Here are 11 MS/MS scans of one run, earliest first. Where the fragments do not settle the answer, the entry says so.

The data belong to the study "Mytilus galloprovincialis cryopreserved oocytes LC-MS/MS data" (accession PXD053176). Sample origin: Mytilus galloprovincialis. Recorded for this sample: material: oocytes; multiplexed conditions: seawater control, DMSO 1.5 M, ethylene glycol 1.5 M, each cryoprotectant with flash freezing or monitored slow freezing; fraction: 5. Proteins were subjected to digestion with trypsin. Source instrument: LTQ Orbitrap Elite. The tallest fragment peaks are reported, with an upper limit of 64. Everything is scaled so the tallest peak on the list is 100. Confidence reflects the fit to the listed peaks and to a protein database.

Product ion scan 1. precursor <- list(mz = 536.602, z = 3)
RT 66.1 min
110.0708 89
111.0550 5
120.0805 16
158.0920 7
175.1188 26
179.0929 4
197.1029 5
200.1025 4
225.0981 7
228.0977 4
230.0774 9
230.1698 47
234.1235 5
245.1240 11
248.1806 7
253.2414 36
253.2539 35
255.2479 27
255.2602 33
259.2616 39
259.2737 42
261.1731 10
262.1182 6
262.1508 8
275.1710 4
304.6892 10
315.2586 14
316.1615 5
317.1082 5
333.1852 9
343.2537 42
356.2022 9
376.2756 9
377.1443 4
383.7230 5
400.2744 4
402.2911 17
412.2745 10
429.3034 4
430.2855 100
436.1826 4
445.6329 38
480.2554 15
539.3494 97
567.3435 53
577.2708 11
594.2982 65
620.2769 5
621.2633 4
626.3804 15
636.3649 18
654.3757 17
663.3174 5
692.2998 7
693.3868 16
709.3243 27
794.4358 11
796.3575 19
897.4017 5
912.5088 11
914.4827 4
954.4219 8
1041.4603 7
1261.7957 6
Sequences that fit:
#1 (+229.16)-LSHSGTSN(+0.98)NFASR (very high, 99%)
Annotation:
110.0708 89 <immonium H>
111.0550 5 <?>
120.0805 16 <immonium F>
158.0920 7 <y_1-NH3>
175.1188 26 <y_1>
179.0929 4 <?>
197.1029 5 <int(SH-CO)>
200.1025 4 <?>
225.0981 7 <int(SH)>
228.0977 4 <?>
230.0774 9 <int(N(+0.98)N)>
230.1698 47 <cleaved tag>
234.1235 5 <int(NF-CO)>
245.1240 11 <y_2-NH3>
248.1806 7 <?>
253.2414 36 <?>
253.2539 35 <?>
255.2479 27 <?>
255.2602 33 <?>
259.2616 39 <?>
259.2737 42 <?>
261.1731 10 <?>
262.1182 6 <int(NF)>
262.1508 8 <y_2>
275.1710 4 <b_3-H2O 2+>
304.6892 10 <?>
315.2586 14 <a_1>
316.1615 5 <y_3-NH3>
317.1082 5 <int(SN(+0.98)N)>
333.1852 9 <y_3>
343.2537 42 <b_1>
356.2022 9 <b_5 2+>
376.2756 9 <?>
377.1443 4 <int(N(+0.98)NF)>
383.7230 5 <?>
400.2744 4 <?>
402.2911 17 <a_2>
412.2745 10 <b_2-H2O>
429.3034 4 <?>
430.2855 100 <b_2>
436.1826 4 <?>
445.6329 38 <?>
480.2554 15 <y_4>
539.3494 97 <a_3>
567.3435 53 <b_3>
577.2708 11 <y_5-NH3>
594.2982 65 <y_5>
620.2769 5 <?>
621.2633 4 <?>
626.3804 15 <a_4>
636.3649 18 <b_4-H2O>
654.3757 17 <b_4>
663.3174 5 <?>
692.2998 7 <y_6-NH3>
693.3868 16 <b_5-H2O>
709.3243 27 <y_6>
794.4358 11 <b_6-H2O>
796.3575 19 <y_7>
897.4017 5 <y_8>
912.5088 11 <?>
914.4827 4 <?>
954.4219 8 <y_9>
1041.4603 7 <y_10>
1261.7957 6 <?>

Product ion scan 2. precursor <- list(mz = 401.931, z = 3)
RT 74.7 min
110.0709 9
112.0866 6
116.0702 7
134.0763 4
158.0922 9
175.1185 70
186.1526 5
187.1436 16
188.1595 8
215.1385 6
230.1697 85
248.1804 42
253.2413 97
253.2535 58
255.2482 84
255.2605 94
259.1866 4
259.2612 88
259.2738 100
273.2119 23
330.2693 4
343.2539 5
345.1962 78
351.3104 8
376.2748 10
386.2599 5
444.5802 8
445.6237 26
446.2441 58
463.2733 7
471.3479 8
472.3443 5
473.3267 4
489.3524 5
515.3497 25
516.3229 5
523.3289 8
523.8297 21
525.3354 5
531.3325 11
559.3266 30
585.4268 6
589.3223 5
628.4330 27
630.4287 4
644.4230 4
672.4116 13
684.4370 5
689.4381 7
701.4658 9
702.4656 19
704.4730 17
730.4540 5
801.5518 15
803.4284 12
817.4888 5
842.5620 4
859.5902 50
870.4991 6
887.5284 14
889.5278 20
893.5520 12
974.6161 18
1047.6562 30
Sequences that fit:
#1 GFQILLK(+229.16)R (high, 90%)
Annotation:
110.0709 9 <?>
112.0866 6 <immonium R-NH3>
116.0702 7 <?>
134.0763 4 <?>
158.0922 9 <y_1-NH3>
175.1185 70 <y_1>
186.1526 5 <?>
187.1436 16 <?>
188.1595 8 <?>
215.1385 6 <?>
230.1697 85 <cleaved tag>
248.1804 42 <?>
253.2413 97 <?>
253.2535 58 <?>
255.2482 84 <?>
255.2605 94 <?>
259.1866 4 <?>
259.2612 88 <?>
259.2738 100 <?>
273.2119 23 <?>
330.2693 4 <?>
343.2539 5 <?>
345.1962 78 <?>
351.3104 8 <?>
376.2748 10 <?>
386.2599 5 <?>
444.5802 8 <?>
445.6237 26 <?>
446.2441 58 <b_4>
463.2733 7 <?>
471.3479 8 <?>
472.3443 5 <?>
473.3267 4 <?>
489.3524 5 <?>
515.3497 25 <y_2-NH3>
516.3229 5 <?>
523.3289 8 <?>
523.8297 21 <?>
525.3354 5 <?>
531.3325 11 <a_5>
559.3266 30 <b_5>
585.4268 6 <?>
589.3223 5 <?>
628.4330 27 <y_3-NH3>
630.4287 4 <?>
644.4230 4 <?>
672.4116 13 <b_6>
684.4370 5 <?>
689.4381 7 <?>
701.4658 9 <?>
702.4656 19 <?>
704.4730 17 <?>
730.4540 5 <?>
801.5518 15 <?>
803.4284 12 <?>
817.4888 5 <?>
842.5620 4 <?>
859.5902 50 <?>
870.4991 6 <?>
887.5284 14 <?>
889.5278 20 <?>
893.5520 12 <?>
974.6161 18 <?>
1047.6562 30 <?>

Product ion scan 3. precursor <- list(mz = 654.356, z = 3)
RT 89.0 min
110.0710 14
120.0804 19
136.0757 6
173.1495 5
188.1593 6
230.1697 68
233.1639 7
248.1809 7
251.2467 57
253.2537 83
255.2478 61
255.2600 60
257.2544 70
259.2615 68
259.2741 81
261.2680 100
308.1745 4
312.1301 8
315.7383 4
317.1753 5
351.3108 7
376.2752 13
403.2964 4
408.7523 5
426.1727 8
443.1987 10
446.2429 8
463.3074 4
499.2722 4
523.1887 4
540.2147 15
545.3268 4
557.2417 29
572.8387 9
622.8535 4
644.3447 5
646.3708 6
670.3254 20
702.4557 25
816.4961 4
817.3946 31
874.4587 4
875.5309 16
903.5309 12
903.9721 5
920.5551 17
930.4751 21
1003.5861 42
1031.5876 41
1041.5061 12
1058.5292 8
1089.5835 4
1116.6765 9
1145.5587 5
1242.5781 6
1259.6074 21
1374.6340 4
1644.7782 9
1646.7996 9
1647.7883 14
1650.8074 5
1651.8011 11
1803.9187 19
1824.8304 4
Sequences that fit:
#1 (+229.16)-K(+229.16)DNSQLFINNN(-17.03)GR (moderate, 65%)
#2 (+229.16)-K(+229.16)DNSQLFINN(-17.03)NGR (very low, 5%)
#3 none of these (very low, 30%)
The site of the modification is ambiguous.
Annotation, assuming the first:
110.0710 14 <?>
120.0804 19 <immonium F>
136.0757 6 <?>
173.1495 5 <?>
188.1593 6 <?>
230.1697 68 <cleaved tag>
233.1639 7 <?>
248.1809 7 <?>
251.2467 57 <?>
253.2537 83 <?>
255.2478 61 <?>
255.2600 60 <?>
257.2544 70 <?>
259.2615 68 <?>
259.2741 81 <?>
261.2680 100 <?>
308.1745 4 <?>
312.1301 8 <y_3-NH3>
315.7383 4 <?>
317.1753 5 <?>
351.3108 7 <?>
376.2752 13 <?>
403.2964 4 <?>
408.7523 5 <b_3 2+>
426.1727 8 <y_4-NH3>
443.1987 10 <y_4>
446.2429 8 <?>
463.3074 4 <?>
499.2722 4 <?>
523.1887 4 <?>
540.2147 15 <y_5-NH3>
545.3268 4 <?>
557.2417 29 <y_5>
572.8387 9 <b_6 2+>
622.8535 4 <?>
644.3447 5 <?>
646.3708 6 <b_7 2+>
670.3254 20 <y_6>
702.4557 25 <b_2>
816.4961 4 <b_3>
817.3946 31 <y_7>
874.4587 4 <?>
875.5309 16 <a_4>
903.5309 12 <b_4>
903.9721 5 <?>
920.5551 17 <?>
930.4751 21 <y_8>
1003.5861 42 <a_5>
1031.5876 41 <b_5>
1041.5061 12 <y_9-NH3>
1058.5292 8 <y_9>
1089.5835 4 <?>
1116.6765 9 <?>
1145.5587 5 <y_10>
1242.5781 6 <y_11-NH3>
1259.6074 21 <y_11>
1374.6340 4 <y_12>
1644.7782 9 <?>
1646.7996 9 <?>
1647.7883 14 <?>
1650.8074 5 <?>
1651.8011 11 <?>
1803.9187 19 <?>
1824.8304 4 <?>

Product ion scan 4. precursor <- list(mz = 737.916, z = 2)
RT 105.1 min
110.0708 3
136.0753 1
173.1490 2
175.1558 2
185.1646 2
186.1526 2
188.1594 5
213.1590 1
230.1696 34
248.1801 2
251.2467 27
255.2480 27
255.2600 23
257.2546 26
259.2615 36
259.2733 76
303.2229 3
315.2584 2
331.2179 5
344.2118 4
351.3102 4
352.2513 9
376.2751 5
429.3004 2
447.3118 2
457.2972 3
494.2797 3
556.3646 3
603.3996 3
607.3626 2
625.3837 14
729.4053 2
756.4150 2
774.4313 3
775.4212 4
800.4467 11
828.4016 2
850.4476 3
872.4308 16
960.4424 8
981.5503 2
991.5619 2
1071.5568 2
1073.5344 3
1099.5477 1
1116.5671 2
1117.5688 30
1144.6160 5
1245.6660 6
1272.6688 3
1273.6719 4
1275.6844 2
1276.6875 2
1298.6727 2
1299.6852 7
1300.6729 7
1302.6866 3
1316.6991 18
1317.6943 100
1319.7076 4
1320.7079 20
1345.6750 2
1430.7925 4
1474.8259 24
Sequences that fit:
#1 (+229.16)-TYIQDAVGK(+229.16) with a sodium ion in place of a proton (+21.982 Da) (unlocalised) (low, 40%)
#2 none of these (low, 60%)
Annotation:
110.0708 3 <?>
136.0753 1 <immonium Y>
173.1490 2 <?>
175.1558 2 <?>
185.1646 2 <?>
186.1526 2 <?>
188.1594 5 <?>
213.1590 1 <?>
230.1696 34 <cleaved tag>
248.1801 2 <?>
251.2467 27 <?>
255.2480 27 <?>
255.2600 23 <?>
257.2546 26 <?>
259.2615 36 <?>
259.2733 76 <?>
303.2229 3 <a_1>
315.2584 2 <?>
331.2179 5 <b_1>
344.2118 4 <?>
351.3102 4 <?>
352.2513 9 <?>
376.2751 5 <y_1>
429.3004 2 <?>
447.3118 2 <?>
457.2972 3 <?>
494.2797 3 <b_2>
556.3646 3 <?>
603.3996 3 <y_4>
607.3626 2 <b_3>
625.3837 14 <?>
729.4053 2 <parent-NH3 2+>
756.4150 2 <?>
774.4313 3 <?>
775.4212 4 <?>
800.4467 11 <?>
828.4016 2 <?>
850.4476 3 <?>
872.4308 16 <b_5>
960.4424 8 <?>
981.5503 2 <y_7>
991.5619 2 <?>
1071.5568 2 <a_8>
1073.5344 3 <?>
1099.5477 1 <b_8>
1116.5671 2 <?>
1117.5688 30 <?>
1144.6160 5 <y_8>
1245.6660 6 <?>
1272.6688 3 <?>
1273.6719 4 <?>
1275.6844 2 <?>
1276.6875 2 <?>
1298.6727 2 <?>
1299.6852 7 <?>
1300.6729 7 <?>
1302.6866 3 <?>
1316.6991 18 <?>
1317.6943 100 <?>
1319.7076 4 <?>
1320.7079 20 <?>
1345.6750 2 <?>
1430.7925 4 <?>
1474.8259 24 <parent>

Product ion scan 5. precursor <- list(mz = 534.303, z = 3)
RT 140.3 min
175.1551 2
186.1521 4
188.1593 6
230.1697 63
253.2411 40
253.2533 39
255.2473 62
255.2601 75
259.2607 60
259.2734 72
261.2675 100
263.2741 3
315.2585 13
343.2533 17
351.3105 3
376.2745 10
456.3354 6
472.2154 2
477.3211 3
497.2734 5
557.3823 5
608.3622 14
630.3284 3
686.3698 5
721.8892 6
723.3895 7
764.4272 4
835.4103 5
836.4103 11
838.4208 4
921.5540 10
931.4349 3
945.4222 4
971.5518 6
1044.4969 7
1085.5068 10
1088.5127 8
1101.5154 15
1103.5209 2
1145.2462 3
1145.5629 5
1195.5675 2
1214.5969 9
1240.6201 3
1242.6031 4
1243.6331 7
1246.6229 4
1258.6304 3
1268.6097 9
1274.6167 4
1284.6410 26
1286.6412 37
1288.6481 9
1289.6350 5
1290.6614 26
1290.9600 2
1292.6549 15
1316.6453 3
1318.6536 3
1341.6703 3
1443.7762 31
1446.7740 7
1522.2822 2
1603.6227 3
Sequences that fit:
#1 (+229.16)-LITLGEDMTK(+229.16) plus a sodium ion in place of a proton (+21.982 Da), site not determined (low, 40%)
#2 none of these (low, 60%)
Annotation:
175.1551 2 <?>
186.1521 4 <?>
188.1593 6 <?>
230.1697 63 <cleaved tag>
253.2411 40 <?>
253.2533 39 <?>
255.2473 62 <?>
255.2601 75 <?>
259.2607 60 <?>
259.2734 72 <?>
261.2675 100 <?>
263.2741 3 <?>
315.2585 13 <a_1>
343.2533 17 <b_1>
351.3105 3 <?>
376.2745 10 <y_1>
456.3354 6 <b_2>
472.2154 2 <?>
477.3211 3 <y_2>
497.2734 5 <?>
557.3823 5 <b_3>
608.3622 14 <y_3>
630.3284 3 <?>
686.3698 5 <?>
721.8892 6 <?>
723.3895 7 <y_4>
764.4272 4 <?>
835.4103 5 <?>
836.4103 11 <?>
838.4208 4 <?>
921.5540 10 <?>
931.4349 3 <y_6>
945.4222 4 <?>
971.5518 6 <?>
1044.4969 7 <?>
1085.5068 10 <?>
1088.5127 8 <?>
1101.5154 15 <?>
1103.5209 2 <?>
1145.2462 3 <?>
1145.5629 5 <y_8>
1195.5675 2 <?>
1214.5969 9 <?>
1240.6201 3 <?>
1242.6031 4 <?>
1243.6331 7 <?>
1246.6229 4 <?>
1258.6304 3 <?>
1268.6097 9 <?>
1274.6167 4 <?>
1284.6410 26 <?>
1286.6412 37 <?>
1288.6481 9 <?>
1289.6350 5 <?>
1290.6614 26 <?>
1290.9600 2 <?>
1292.6549 15 <?>
1316.6453 3 <?>
1318.6536 3 <?>
1341.6703 3 <?>
1443.7762 31 <?>
1446.7740 7 <?>
1522.2822 2 <?>
1603.6227 3 <?>

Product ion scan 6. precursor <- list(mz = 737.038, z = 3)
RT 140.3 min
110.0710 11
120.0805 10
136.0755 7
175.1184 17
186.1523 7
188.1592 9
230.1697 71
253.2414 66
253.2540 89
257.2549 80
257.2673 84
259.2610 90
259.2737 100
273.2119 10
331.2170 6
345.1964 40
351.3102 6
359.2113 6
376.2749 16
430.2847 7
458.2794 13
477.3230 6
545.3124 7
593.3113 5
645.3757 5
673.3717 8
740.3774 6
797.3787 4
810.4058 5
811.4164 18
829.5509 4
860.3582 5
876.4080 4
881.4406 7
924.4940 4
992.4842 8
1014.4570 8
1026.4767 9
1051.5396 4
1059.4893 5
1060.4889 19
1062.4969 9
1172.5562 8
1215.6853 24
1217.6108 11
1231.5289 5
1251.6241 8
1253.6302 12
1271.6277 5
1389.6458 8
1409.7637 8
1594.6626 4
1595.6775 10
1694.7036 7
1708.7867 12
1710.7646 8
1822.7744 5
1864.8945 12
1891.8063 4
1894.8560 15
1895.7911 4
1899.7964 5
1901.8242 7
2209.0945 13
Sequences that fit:
#1 (+229.16)-DLSQFGDSVVIC(+57.02)C(+57.02)TK(+229.16) and a sodium ion in place of a proton (+21.982 Da), position not fixed by the fragments (low, 40%)
#2 none of these (low, 60%)
Annotation:
110.0710 11 <?>
120.0805 10 <immonium F>
136.0755 7 <?>
175.1184 17 <?>
186.1523 7 <?>
188.1592 9 <?>
230.1697 71 <cleaved tag>
253.2414 66 <?>
253.2540 89 <?>
257.2549 80 <?>
257.2673 84 <?>
259.2610 90 <?>
259.2737 100 <?>
273.2119 10 <?>
331.2170 6 <?>
345.1964 40 <b_1>
351.3102 6 <?>
359.2113 6 <?>
376.2749 16 <y_1>
430.2847 7 <a_2>
458.2794 13 <b_2>
477.3230 6 <y_2>
545.3124 7 <b_3>
593.3113 5 <?>
645.3757 5 <a_4>
673.3717 8 <b_4>
740.3774 6 <?>
797.3787 4 <y_4>
810.4058 5 <?>
811.4164 18 <?>
829.5509 4 <?>
860.3582 5 <?>
876.4080 4 <y_13 2+>
881.4406 7 <?>
924.4940 4 <?>
992.4842 8 <?>
1014.4570 8 <b_7>
1026.4767 9 <?>
1051.5396 4 <?>
1059.4893 5 <?>
1060.4889 19 <?>
1062.4969 9 <?>
1172.5562 8 <?>
1215.6853 24 <?>
1217.6108 11 <?>
1231.5289 5 <?>
1251.6241 8 <?>
1253.6302 12 <?>
1271.6277 5 <?>
1389.6458 8 <y_10>
1409.7637 8 <?>
1594.6626 4 <?>
1595.6775 10 <?>
1694.7036 7 <?>
1708.7867 12 <?>
1710.7646 8 <?>
1822.7744 5 <?>
1864.8945 12 <y_14>
1891.8063 4 <?>
1894.8560 15 <?>
1895.7911 4 <?>
1899.7964 5 <?>
1901.8242 7 <?>
2209.0945 13 <parent>

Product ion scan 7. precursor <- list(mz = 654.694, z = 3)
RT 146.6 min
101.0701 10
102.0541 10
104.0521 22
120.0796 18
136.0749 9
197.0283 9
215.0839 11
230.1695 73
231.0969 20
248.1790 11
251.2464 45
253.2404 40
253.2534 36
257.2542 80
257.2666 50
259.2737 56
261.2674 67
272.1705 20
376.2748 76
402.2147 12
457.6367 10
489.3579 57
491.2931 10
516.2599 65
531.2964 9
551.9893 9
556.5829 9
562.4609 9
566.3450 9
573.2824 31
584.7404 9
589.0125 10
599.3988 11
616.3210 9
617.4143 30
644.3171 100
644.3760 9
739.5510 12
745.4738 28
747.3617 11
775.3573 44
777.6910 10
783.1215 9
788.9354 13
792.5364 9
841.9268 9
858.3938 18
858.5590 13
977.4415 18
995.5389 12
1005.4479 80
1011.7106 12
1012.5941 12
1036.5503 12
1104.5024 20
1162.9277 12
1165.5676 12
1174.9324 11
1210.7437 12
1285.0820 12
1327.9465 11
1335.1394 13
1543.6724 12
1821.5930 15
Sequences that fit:
#1 (+229.16)-GN(+0.98)NGAMTEVIQQLK(+229.16) (moderate, 75%)
#2 (+229.16)-GNN(+0.98)GAMTEVIQQLK(+229.16) (very low, 20%)
The site of the modification is ambiguous.
Annotation, assuming the first:
101.0701 10 <immonium Q>
102.0541 10 <immonium E>
104.0521 22 <immonium M>
120.0796 18 <?>
136.0749 9 <?>
197.0283 9 <?>
215.0839 11 <?>
230.1695 73 <cleaved tag>
231.0969 20 <?>
248.1790 11 <?>
251.2464 45 <?>
253.2404 40 <?>
253.2534 36 <?>
257.2542 80 <?>
257.2666 50 <?>
259.2737 56 <?>
261.2674 67 <?>
272.1705 20 <?>
376.2748 76 <y_1>
402.2147 12 <b_2>
457.6367 10 <?>
489.3579 57 <y_2>
491.2931 10 <?>
516.2599 65 <b_3>
531.2964 9 <?>
551.9893 9 <?>
556.5829 9 <?>
562.4609 9 <?>
566.3450 9 <?>
573.2824 31 <b_4>
584.7404 9 <?>
589.0125 10 <?>
599.3988 11 <?>
616.3210 9 <a_5>
617.4143 30 <y_3>
644.3171 100 <b_5>
644.3760 9 <?>
739.5510 12 <?>
745.4738 28 <y_4>
747.3617 11 <a_6>
775.3573 44 <b_6>
777.6910 10 <?>
783.1215 9 <?>
788.9354 13 <?>
792.5364 9 <?>
841.9268 9 <?>
858.3938 18 <b_7-H2O>
858.5590 13 <y_5>
977.4415 18 <?>
995.5389 12 <?>
1005.4479 80 <b_8>
1011.7106 12 <?>
1012.5941 12 <?>
1036.5503 12 <?>
1104.5024 20 <?>
1162.9277 12 <?>
1165.5676 12 <?>
1174.9324 11 <?>
1210.7437 12 <?>
1285.0820 12 <?>
1327.9465 11 <?>
1335.1394 13 <?>
1543.6724 12 <?>
1821.5930 15 <?>

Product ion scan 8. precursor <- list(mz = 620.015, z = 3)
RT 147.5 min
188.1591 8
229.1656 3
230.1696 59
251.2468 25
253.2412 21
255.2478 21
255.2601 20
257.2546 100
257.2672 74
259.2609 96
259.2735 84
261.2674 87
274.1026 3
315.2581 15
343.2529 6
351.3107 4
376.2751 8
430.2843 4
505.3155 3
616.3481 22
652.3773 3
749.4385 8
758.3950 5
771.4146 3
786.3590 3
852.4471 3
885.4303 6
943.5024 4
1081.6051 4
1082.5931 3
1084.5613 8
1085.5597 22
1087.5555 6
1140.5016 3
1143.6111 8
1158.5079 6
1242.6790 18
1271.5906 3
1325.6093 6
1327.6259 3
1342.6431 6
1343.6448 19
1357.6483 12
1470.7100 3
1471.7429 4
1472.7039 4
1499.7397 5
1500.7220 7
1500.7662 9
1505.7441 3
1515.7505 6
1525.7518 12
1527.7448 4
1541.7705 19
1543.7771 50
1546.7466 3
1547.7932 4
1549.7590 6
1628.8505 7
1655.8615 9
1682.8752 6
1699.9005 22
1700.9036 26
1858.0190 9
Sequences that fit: no confident match

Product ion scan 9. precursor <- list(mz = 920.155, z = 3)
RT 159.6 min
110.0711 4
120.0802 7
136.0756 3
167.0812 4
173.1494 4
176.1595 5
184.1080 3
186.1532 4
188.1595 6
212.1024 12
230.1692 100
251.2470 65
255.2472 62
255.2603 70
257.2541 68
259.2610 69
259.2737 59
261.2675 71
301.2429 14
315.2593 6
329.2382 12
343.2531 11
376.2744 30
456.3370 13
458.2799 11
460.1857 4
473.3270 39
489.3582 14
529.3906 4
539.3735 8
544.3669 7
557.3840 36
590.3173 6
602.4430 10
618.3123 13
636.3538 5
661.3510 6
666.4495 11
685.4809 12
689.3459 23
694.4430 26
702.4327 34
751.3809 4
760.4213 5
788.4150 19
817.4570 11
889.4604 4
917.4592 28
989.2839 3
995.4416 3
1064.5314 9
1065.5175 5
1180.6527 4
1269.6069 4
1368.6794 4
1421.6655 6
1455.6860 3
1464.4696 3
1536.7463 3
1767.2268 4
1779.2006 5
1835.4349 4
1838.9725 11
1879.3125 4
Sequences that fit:
#1 (+229.16)-VEC(+57.02)AVEFLEDYK(+229.16)N(+0.98)GTAPK(+229.16) (high, 90%)
Annotation:
110.0711 4 <?>
120.0802 7 <immonium F>
136.0756 3 <immonium Y>
167.0812 4 <?>
173.1494 4 <?>
176.1595 5 <?>
184.1080 3 <?>
186.1532 4 <?>
188.1595 6 <?>
212.1024 12 <?>
230.1692 100 <cleaved tag>
251.2470 65 <?>
255.2472 62 <?>
255.2603 70 <?>
257.2541 68 <?>
259.2610 69 <?>
259.2737 59 <?>
261.2675 71 <?>
301.2429 14 <a_1>
315.2593 6 <?>
329.2382 12 <b_1>
343.2531 11 <?>
376.2744 30 <y_1>
456.3370 13 <?>
458.2799 11 <b_2>
460.1857 4 <int(EC(+57.02)AV)>
473.3270 39 <y_2>
489.3582 14 <?>
529.3906 4 <?>
539.3735 8 <?>
544.3669 7 <y_3>
557.3840 36 <?>
590.3173 6 <a_3>
602.4430 10 <?>
618.3123 13 <b_3>
636.3538 5 <int(DYK(+229.16))>
661.3510 6 <a_4>
666.4495 11 <?>
685.4809 12 <?>
689.3459 23 <b_4>
694.4430 26 <?>
702.4327 34 <y_5>
751.3809 4 <int(DYK(+229.16)N(+0.98))>
760.4213 5 <a_5>
788.4150 19 <b_5>
817.4570 11 <y_6>
889.4604 4 <a_6>
917.4592 28 <b_6>
989.2839 3 <?>
995.4416 3 <?>
1064.5314 9 <b_7>
1065.5175 5 <?>
1180.6527 4 <?>
1269.6069 4 <?>
1368.6794 4 <?>
1421.6655 6 <b_10>
1455.6860 3 <?>
1464.4696 3 <?>
1536.7463 3 <?>
1767.2268 4 <?>
1779.2006 5 <?>
1835.4349 4 <?>
1838.9725 11 <?>
1879.3125 4 <?>

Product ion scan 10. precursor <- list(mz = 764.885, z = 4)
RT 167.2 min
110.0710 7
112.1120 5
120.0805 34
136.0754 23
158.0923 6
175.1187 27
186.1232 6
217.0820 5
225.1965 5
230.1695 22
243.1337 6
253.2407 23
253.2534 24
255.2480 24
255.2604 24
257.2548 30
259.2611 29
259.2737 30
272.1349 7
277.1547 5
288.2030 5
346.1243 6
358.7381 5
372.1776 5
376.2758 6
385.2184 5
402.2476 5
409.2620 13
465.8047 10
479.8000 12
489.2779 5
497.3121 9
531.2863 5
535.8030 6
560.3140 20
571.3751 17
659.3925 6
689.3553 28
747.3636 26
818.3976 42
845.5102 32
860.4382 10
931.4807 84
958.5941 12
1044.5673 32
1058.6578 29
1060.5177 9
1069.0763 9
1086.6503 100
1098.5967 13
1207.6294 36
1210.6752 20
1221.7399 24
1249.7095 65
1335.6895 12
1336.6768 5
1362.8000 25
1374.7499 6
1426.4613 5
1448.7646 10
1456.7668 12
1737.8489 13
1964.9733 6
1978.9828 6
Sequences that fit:
#1 NVK(+229.16)PEHYLYTM(+15.99)DFLEAISEELNR (high, 90%)
Annotation:
110.0710 7 <immonium H>
112.1120 5 <?>
120.0805 34 <immonium F>
136.0754 23 <immonium Y>
158.0923 6 <y_1-NH3>
175.1187 27 <y_1>
186.1232 6 <a_2>
217.0820 5 <?>
225.1965 5 <?>
230.1695 22 <cleaved tag>
243.1337 6 <?>
253.2407 23 <?>
253.2534 24 <?>
255.2480 24 <?>
255.2604 24 <?>
257.2548 30 <?>
259.2611 29 <?>
259.2737 30 <?>
272.1349 7 <y_2-NH3>
277.1547 5 <?>
288.2030 5 <?>
346.1243 6 <int(SEE)>
358.7381 5 <?>
372.1776 5 <int(EEL)>
376.2758 6 <?>
385.2184 5 <y_3-NH3>
402.2476 5 <y_3>
409.2620 13 <?>
465.8047 10 <?>
479.8000 12 <?>
489.2779 5 <?>
497.3121 9 <?>
531.2863 5 <y_4>
535.8030 6 <?>
560.3140 20 <?>
571.3751 17 <b_3>
659.3925 6 <?>
689.3553 28 <?>
747.3636 26 <y_6>
818.3976 42 <?>
845.5102 32 <?>
860.4382 10 <y_7>
931.4807 84 <y_8>
958.5941 12 <?>
1044.5673 32 <?>
1058.6578 29 <?>
1060.5177 9 <y_9>
1069.0763 9 <?>
1086.6503 100 <?>
1098.5967 13 <?>
1207.6294 36 <?>
1210.6752 20 <b_8>
1221.7399 24 <?>
1249.7095 65 <?>
1335.6895 12 <?>
1336.6768 5 <?>
1362.8000 25 <?>
1374.7499 6 <?>
1426.4613 5 <?>
1448.7646 10 <?>
1456.7668 12 <b_10-H2O>
1737.8489 13 <?>
1964.9733 6 <?>
1978.9828 6 <b_14-H2O>

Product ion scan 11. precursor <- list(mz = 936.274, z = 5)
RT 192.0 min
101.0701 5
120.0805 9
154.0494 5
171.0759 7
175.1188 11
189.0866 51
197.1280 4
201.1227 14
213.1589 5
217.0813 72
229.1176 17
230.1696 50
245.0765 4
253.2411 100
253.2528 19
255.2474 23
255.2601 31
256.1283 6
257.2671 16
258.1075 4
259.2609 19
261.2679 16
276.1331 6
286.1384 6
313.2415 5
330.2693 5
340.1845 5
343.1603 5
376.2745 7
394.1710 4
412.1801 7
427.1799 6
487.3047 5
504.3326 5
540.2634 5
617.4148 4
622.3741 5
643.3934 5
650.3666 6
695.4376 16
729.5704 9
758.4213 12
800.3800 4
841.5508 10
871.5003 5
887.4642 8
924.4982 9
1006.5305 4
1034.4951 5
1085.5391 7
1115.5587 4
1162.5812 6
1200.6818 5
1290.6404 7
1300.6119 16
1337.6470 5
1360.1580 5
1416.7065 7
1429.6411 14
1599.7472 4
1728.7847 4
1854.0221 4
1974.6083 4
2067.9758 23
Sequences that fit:
#1 SEIDLGDIK(+229.16)DEFQQLYEK(+229.16)PLEEAVESEC(+57.02)GGDYK(+229.16)R (high, 90%)
Annotation:
101.0701 5 <immonium Q>
120.0805 9 <immonium F>
154.0494 5 <?>
171.0759 7 <?>
175.1188 11 <y_1>
189.0866 51 <a_2>
197.1280 4 <?>
201.1227 14 <?>
213.1589 5 <?>
217.0813 72 <b_2>
229.1176 17 <?>
230.1696 50 <cleaved tag>
245.0765 4 <?>
253.2411 100 <?>
253.2528 19 <?>
255.2474 23 <?>
255.2601 31 <?>
256.1283 6 <?>
257.2671 16 <?>
258.1075 4 <?>
259.2609 19 <?>
261.2679 16 <?>
276.1331 6 <?>
286.1384 6 <int(DLG)>
313.2415 5 <?>
330.2693 5 <?>
340.1845 5 <int(PLE)>
343.1603 5 <?>
376.2745 7 <?>
394.1710 4 <?>
412.1801 7 <?>
427.1799 6 <b_4-H2O>
487.3047 5 <?>
504.3326 5 <?>
540.2634 5 <b_5-H2O>
617.4148 4 <?>
622.3741 5 <?>
643.3934 5 <int(GDIK(+229.16))>
650.3666 6 <int(YEK(+229.16))>
695.4376 16 <y_3>
729.5704 9 <?>
758.4213 12 <?>
800.3800 4 <y_12 2+>
841.5508 10 <?>
871.5003 5 <?>
887.4642 8 <?>
924.4982 9 <y_6>
1006.5305 4 <?>
1034.4951 5 <y_16 2+>
1085.5391 7 <?>
1115.5587 4 <?>
1162.5812 6 <?>
1200.6818 5 <b_9>
1290.6404 7 <?>
1300.6119 16 <y_9>
1337.6470 5 <?>
1360.1580 5 <?>
1416.7065 7 <?>
1429.6411 14 <y_10>
1599.7472 4 <y_12>
1728.7847 4 <y_13>
1854.0221 4 <?>
1974.6083 4 <?>
2067.9758 23 <y_16>